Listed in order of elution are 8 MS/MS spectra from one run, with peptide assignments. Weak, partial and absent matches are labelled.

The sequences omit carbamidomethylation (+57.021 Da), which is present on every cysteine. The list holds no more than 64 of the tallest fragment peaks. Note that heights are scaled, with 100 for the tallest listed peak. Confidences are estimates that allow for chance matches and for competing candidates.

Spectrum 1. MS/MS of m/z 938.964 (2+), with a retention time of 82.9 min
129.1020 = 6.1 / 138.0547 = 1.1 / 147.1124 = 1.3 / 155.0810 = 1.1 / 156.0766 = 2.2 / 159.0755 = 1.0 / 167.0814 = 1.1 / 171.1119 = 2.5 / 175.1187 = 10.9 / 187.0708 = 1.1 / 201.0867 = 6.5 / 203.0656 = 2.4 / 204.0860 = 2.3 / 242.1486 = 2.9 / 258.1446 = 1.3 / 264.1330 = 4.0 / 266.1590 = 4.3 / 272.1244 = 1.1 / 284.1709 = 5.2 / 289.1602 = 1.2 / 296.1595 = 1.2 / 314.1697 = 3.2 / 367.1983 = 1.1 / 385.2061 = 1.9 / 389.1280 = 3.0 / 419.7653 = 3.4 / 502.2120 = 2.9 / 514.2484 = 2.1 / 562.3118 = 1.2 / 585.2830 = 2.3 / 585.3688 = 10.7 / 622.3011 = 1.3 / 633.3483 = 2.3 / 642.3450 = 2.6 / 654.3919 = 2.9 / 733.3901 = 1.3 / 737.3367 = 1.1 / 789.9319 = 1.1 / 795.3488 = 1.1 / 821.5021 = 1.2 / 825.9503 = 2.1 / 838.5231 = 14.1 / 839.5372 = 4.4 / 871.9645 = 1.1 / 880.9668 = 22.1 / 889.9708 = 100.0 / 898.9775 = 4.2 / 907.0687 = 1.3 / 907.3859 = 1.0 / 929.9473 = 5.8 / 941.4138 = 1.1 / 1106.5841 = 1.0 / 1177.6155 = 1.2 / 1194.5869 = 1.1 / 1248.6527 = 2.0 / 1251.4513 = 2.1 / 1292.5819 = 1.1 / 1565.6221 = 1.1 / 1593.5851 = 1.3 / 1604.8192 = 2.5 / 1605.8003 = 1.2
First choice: EALAEAASES(+79.97)PRPTLVR
Assignment confidence: 0.85
Could also be: EALAEAAS(+79.97)ESPRPTLVR, probability 0.15
Calculated mass: 1875.9092 Da
Fragment assignments, taking the likeliest candidate: 159.08 (internal AS), 175.12 (y1), 201.09 (b2), 272.12 (internal AEA), 296.16 (b3-H2O), 314.17 (b3), 367.20 (b4-H2O), 385.21 (b4), 514.25 (b5), 562.31 (y10-H3PO4 2+), 585.28 (b6), 585.37 (y5), 633.35 (y12-H3PO4 2+), 733.39 (y14-H3PO4 2+), 789.93 (y15-H3PO4 2+), 821.50 (y7-NH3), 838.52 (y7), 889.97 (precursor-H3PO4 2+), 929.95 (precursor-H2O 2+), 941.41 (b10-H3PO4), 1604.82 (b16-H3PO4)

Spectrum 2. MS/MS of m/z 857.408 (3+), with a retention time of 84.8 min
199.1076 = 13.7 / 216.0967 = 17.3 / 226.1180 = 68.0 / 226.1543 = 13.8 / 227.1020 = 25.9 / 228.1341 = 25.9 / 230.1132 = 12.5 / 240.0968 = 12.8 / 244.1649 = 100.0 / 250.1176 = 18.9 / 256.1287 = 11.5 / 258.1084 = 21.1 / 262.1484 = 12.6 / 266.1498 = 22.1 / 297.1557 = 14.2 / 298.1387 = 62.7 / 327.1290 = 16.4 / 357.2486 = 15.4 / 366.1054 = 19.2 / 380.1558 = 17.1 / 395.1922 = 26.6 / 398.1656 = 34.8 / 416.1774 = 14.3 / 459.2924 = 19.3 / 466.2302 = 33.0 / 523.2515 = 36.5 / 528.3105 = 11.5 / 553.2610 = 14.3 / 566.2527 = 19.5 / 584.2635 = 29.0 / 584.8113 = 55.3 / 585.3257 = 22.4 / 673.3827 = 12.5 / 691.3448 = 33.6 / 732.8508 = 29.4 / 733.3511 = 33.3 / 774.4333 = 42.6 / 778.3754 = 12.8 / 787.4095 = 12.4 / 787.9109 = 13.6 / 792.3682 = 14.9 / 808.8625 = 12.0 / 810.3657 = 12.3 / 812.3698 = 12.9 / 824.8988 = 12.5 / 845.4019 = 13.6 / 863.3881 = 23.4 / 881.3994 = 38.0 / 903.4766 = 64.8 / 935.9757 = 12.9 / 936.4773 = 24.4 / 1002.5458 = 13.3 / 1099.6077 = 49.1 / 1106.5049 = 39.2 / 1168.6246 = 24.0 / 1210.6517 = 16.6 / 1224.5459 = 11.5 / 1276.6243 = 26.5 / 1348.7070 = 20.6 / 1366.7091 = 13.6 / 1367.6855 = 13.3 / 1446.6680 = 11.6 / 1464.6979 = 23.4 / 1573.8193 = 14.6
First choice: EGAASPAPEAPQPTS(+79.97)PVETSTQLPK
Assignment confidence: 0.98
Calculated mass: 2569.1949 Da; Taxon: Macaca mulatta
Fragment assignments: 199.11 (internal PT), 226.12 (internal PQ), 226.15 (y2-H2O), 227.10 (internal PE), 230.11 (a3), 240.10 (b3-H2O), 244.16 (y2), 256.13 (internal ASP), 258.11 (b3), 266.15 (internal PAP), 297.16 (internal APQ), 298.14 (internal APE), 357.25 (y3), 366.11 (internal PTS(+79.97)), 395.19 (internal PAPE), 398.17 (b5-H2O), 416.18 (b5), 466.23 (internal PAPEA), 523.25 (internal PEAPQ), 566.25 (b7-H2O), 584.26 (b7), 584.81 (y11-H3PO4 2+), 673.38 (y6), 732.85 (y13 2+), 733.35 (y13 2+ isotope), 774.43 (y7), 810.37 (b9), 845.40 (y15 2+), 863.39 (b10-H2O), 881.40 (b10), 903.48 (y8), 1002.55 (y9), 1099.61 (y10), 1106.50 (b12), 1168.62 (y11-H3PO4), 1366.71 (y13-H3PO4), 1446.67 (y13-H2O), 1464.70 (y13)

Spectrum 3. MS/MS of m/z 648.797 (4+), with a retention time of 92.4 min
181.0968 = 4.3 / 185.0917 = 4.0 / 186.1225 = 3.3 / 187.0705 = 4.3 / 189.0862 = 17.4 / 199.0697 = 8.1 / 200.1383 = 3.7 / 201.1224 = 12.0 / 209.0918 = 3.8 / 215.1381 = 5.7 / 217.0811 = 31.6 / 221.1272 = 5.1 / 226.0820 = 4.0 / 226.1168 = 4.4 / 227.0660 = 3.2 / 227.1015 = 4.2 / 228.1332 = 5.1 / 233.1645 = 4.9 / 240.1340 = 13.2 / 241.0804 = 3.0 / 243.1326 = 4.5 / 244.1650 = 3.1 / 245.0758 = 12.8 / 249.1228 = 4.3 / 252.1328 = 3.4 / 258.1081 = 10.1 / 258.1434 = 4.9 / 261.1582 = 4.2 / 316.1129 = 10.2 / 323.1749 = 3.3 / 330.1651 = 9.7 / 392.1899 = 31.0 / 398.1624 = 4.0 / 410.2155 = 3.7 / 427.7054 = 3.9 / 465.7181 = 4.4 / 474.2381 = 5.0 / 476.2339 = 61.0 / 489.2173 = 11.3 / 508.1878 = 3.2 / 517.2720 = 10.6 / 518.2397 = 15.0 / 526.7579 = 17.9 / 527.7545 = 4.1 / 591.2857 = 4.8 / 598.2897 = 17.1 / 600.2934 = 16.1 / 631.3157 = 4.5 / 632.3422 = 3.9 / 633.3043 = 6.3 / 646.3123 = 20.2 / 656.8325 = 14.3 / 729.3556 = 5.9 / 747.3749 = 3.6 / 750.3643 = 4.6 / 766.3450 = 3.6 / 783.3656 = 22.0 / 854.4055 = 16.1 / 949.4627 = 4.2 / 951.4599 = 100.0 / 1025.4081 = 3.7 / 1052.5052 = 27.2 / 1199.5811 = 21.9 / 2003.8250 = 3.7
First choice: TSS(+79.97)PRSPPSSSEIFTPAHEENVR
Assignment confidence: 0.50
Could also be: TSSPRS(+79.97)PPSSSEIFTPAHEENVR, probability 0.35
Fragment assignments, taking the likeliest candidate: 185.09 (internal SP), 189.09 (b2), 199.07 (internal SE-H2O), 215.14 (internal EI-CO), 217.08 (internal SE), 221.13 (internal FT-CO), 233.16 (internal IF-CO), 243.13 (internal EI), 249.12 (internal FT), 258.11 (b3-H3PO4), 261.16 (internal IF), 330.17 (internal SEI), 392.19 (y6 2+), 427.71 (y7 2+), 476.23 (y8 2+), 508.19 (internal SS(+79.97)PR), 517.27 (y4), 518.24 (y9-NH3 2+), 526.76 (y9 2+), 591.29 (y10-H2O 2+), 598.29 (b6-H3PO4), 600.29 (y10 2+), 646.31 (y5), 656.83 (y11 2+), 766.35 (y6-NH3), 783.37 (y6), 854.41 (y7), 951.46 (y8), 1052.51 (y9), 1199.58 (y10)

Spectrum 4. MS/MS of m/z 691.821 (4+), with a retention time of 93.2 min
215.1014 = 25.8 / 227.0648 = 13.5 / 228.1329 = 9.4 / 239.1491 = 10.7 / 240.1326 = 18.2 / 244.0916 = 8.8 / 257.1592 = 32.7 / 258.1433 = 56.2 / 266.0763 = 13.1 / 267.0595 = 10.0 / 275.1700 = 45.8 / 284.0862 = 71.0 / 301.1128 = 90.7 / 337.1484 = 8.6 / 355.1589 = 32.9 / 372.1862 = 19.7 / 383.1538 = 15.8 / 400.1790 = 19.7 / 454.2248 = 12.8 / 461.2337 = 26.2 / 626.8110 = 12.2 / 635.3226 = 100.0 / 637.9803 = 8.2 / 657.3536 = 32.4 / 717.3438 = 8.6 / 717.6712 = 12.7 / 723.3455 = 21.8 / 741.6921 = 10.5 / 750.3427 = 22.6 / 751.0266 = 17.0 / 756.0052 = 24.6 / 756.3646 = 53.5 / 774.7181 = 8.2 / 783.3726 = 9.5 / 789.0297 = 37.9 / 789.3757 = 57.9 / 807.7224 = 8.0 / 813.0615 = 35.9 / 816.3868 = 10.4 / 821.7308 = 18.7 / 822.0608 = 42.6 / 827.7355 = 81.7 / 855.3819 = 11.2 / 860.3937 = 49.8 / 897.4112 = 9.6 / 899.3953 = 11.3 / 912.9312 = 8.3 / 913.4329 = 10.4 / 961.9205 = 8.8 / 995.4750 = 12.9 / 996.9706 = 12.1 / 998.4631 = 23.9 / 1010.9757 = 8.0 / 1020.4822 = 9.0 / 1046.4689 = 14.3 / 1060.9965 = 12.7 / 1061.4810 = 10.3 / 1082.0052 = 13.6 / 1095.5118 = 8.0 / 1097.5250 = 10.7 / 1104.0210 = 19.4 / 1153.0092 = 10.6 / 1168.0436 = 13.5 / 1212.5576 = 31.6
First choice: GQDVVQEWRETS(+79.97)PTREEPVGEQK
Assignment confidence: 0.75
Could also be: GQDVVQEWRET(+79.97)SPTREEPVGEQK, probability 0.10
Fragment assignments, taking the likeliest candidate: 215.10 (internal DV), 228.13 (internal VQ), 244.09 (internal QD), 257.16 (y2-H2O), 258.14 (y2-NH3), 275.17 (y2), 284.09 (b3-NH3), 301.11 (b3), 372.19 (a4), 383.15 (b4-NH3), 400.18 (b4), 461.23 (y4), 626.81 (y11-NH3 2+), 635.32 (y11 2+), 657.35 (y6), 756.01 (y18 3+), 789.03 (y19 3+), 860.39 (y21 3+), 1020.48 (y17-H3PO4 2+)

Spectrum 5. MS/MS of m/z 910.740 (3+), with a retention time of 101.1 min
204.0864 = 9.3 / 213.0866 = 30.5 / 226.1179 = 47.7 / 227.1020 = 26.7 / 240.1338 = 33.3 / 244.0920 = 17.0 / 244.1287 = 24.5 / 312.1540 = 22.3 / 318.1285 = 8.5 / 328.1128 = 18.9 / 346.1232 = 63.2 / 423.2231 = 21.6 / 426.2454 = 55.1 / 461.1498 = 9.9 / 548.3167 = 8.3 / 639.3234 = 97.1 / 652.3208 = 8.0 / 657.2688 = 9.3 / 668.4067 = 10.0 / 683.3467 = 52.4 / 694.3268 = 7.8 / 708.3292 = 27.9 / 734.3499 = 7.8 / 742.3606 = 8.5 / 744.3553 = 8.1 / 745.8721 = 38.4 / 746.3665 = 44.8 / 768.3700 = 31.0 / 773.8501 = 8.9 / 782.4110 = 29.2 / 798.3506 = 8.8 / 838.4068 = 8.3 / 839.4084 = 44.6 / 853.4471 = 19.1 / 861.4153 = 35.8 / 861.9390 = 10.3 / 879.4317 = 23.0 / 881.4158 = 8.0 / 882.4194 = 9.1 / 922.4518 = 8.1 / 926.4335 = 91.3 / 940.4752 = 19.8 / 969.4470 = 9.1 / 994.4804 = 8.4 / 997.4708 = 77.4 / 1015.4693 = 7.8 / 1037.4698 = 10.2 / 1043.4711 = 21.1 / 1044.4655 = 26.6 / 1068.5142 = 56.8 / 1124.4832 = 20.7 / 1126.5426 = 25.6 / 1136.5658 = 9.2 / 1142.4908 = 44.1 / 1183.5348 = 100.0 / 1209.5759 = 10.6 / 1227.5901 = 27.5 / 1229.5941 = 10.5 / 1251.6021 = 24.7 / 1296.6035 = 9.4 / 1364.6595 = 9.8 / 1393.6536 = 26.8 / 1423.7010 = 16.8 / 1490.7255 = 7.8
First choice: EKTAACHTSSS(+79.97)PPIDAASAEPYGFR
Assignment confidence: 0.40
Could also be: EKTAACHTS(+79.97)SSPPIDAASAEPYGFR, probability 0.15; EKT(+79.97)AACHTSSSPPIDAASAEPYGFR, probability 0.10; EKTAACHTSS(+79.97)SPPIDAASAEPYGFR, probability 0.10
Fragment assignments, taking the likeliest candidate: 226.12 (internal TAA-H2O), 227.10 (internal EP), 240.13 (b2-H2O), 244.13 (internal TAA), 423.22 (internal PPID), 639.32 (y5), 745.87 (y14 2+), 768.37 (y6), 798.35 (b7), 839.41 (y7), 926.43 (y8), 997.47 (y9), 1068.51 (y10), 1142.49 (b11-H3PO4), 1183.53 (y11), 1296.60 (y12), 1393.65 (y13), 1490.73 (y14)

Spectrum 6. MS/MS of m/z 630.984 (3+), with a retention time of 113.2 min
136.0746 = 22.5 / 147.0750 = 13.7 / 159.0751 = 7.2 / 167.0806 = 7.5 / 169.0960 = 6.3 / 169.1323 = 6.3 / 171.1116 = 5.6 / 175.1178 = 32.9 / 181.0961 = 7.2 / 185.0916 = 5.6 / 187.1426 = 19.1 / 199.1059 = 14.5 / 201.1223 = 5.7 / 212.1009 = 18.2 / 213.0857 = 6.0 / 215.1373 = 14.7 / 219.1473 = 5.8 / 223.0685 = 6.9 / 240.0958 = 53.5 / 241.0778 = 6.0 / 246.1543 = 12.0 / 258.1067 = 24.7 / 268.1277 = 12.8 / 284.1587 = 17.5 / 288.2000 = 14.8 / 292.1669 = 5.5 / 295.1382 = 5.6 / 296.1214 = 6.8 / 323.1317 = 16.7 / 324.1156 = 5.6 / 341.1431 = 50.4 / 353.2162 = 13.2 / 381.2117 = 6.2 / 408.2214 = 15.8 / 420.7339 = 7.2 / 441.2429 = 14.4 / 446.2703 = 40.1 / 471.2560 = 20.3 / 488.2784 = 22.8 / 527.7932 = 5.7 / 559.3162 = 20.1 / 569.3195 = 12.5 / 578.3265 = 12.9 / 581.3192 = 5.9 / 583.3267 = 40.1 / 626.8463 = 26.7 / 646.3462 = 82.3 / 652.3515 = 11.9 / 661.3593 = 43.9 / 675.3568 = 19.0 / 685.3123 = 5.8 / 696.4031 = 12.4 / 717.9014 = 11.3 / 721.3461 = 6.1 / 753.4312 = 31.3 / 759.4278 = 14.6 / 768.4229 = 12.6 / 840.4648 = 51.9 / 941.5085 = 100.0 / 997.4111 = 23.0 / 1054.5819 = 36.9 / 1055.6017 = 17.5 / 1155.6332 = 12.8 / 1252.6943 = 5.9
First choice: EQTLS(+79.97)PTITSGLHSIAR
Assignment confidence: 0.99
Calculated mass: 1889.9248 Da
Fragment assignments: 171.11 (internal GL), 175.12 (y1), 181.10 (internal PT-H2O), 187.14 (internal TL-CO), 199.11 (internal PT), 201.12 (internal SI), 215.14 (internal TL), 240.10 (b2-H2O), 241.08 (b2-NH3), 246.15 (y2), 258.11 (b2), 292.17 (y5 2+), 341.14 (b3-H2O), 420.73 (y8 2+), 446.27 (y4), 471.26 (y9 2+), 527.79 (y10 2+), 569.32 (y11-H2O 2+), 578.33 (y11 2+), 583.33 (y5), 626.85 (y12 2+), 661.36 (y13-H3PO4 2+), 696.40 (y6), 717.90 (y14-H3PO4 2+), 753.43 (y7), 768.42 (y15-H3PO4 2+), 840.46 (y8), 941.51 (y9), 1054.58 (y10), 1155.63 (y11), 1252.69 (y12)

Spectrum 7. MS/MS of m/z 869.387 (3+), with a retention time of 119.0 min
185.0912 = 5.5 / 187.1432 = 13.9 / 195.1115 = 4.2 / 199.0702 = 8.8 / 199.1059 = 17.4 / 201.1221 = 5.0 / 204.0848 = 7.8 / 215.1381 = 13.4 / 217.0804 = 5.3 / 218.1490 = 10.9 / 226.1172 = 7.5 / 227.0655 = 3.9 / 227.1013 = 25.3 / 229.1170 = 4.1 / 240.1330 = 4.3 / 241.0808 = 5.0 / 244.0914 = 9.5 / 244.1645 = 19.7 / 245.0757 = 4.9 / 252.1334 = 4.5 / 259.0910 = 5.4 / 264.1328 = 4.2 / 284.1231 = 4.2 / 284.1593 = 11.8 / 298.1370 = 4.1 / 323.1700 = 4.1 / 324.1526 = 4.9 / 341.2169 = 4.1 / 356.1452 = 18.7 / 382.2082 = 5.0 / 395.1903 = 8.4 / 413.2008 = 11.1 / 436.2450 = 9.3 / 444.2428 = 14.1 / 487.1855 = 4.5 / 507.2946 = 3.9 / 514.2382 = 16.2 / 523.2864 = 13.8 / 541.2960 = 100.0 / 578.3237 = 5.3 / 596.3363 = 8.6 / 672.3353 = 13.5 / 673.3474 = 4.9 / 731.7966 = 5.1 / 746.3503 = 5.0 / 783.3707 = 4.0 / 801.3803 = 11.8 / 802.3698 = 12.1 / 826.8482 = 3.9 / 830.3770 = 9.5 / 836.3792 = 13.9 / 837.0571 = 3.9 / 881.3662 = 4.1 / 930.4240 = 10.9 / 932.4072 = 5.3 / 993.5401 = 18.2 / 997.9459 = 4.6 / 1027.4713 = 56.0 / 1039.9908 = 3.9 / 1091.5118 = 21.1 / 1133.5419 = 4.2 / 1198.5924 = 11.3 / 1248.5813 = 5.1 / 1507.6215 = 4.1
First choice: TLSVAAAFNEDEDSEPEEMPPEAK
Assignment confidence: 0.90
Calculated mass: 2605.1378 Da
Fragment assignments: 187.14 (a2), 195.11 (internal PP), 199.07 (internal SE-H2O), 199.11 (internal EP-CO), 201.12 (y2-NH3), 215.14 (b2), 217.08 (internal SE), 218.15 (y2), 227.07 (internal ED-H2O), 227.10 (internal EP), 241.08 (internal EE-H2O), 244.09 (internal NE), 245.08 (internal ED), 259.09 (internal EE), 284.16 (b3-H2O), 298.14 (internal PEA), 324.15 (internal PPE), 356.15 (internal EPE), 395.19 (internal PPEA), 444.24 (y4), 487.19 (internal PEEM), 514.24 (y9 2+), 523.29 (y5-H2O), 541.30 (y5), 596.34 (b7-H2O), 672.34 (y6), 783.37 (y7-H2O), 801.38 (y7), 930.42 (y8), 1027.47 (y9)

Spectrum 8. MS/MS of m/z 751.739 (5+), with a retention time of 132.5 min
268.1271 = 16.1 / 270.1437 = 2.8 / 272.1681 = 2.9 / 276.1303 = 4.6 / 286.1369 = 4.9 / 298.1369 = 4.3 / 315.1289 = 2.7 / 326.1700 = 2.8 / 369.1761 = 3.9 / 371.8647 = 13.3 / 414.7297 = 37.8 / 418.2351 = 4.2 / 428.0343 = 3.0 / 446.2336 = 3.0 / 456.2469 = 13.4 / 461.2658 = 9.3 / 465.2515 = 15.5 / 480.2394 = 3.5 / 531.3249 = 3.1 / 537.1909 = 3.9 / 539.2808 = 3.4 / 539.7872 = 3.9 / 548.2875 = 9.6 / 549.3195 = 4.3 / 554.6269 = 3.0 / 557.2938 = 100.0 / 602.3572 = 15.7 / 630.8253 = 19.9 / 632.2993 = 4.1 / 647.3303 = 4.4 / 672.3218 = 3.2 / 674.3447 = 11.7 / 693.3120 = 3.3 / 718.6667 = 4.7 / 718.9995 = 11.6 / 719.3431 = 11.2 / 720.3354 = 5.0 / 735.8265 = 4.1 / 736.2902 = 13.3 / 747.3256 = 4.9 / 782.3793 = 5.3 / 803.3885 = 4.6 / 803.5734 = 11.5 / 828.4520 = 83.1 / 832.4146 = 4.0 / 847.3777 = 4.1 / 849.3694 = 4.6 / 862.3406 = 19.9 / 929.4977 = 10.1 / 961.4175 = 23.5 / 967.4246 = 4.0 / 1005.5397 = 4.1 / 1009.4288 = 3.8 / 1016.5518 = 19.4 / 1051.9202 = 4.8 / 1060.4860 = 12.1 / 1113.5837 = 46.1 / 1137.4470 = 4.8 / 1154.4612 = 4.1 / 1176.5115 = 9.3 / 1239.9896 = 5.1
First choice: GFADSLEQTNHEKDSESSNDDTSFPSTPEAIKDR
Assignment confidence: 0.90
Calculated mass: 3753.6514 Da
Fragment assignments: 268.13 (internal PST-H2O), 276.13 (b3), 286.14 (internal PST), 298.14 (internal PEA), 371.86 (y10 3+), 414.73 (y7 2+), 418.24 (y3), 456.25 (y8-H2O 2+), 465.25 (y8 2+), 531.32 (y4), 548.29 (y10-H2O 2+), 557.29 (y10 2+), 602.36 (y5), 630.83 (y11 2+), 674.34 (y12 2+), 782.38 (y14 2+), 828.45 (y7), 929.50 (y8), 1113.58 (y10)

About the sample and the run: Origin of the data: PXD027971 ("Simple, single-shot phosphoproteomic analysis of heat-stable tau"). Organisms in this study: Macaca mulatta and Rattus norvegicus. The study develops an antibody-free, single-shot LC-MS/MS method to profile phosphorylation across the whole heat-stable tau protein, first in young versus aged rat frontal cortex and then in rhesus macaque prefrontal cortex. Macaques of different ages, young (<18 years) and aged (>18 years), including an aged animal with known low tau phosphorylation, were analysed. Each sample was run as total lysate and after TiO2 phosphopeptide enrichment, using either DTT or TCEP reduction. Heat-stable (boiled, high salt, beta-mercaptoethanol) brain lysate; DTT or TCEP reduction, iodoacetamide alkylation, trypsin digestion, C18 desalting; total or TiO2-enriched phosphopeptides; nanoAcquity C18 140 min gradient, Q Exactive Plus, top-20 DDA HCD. Experimental condition: material: dorsolateral prefrontal cortex; time: 19.5 years of age; age group: aged, low tau phosphorylation; extract: heat-stable fraction, TiO2 phosphopeptide enrichment. The enzyme used for digestion was trypsin.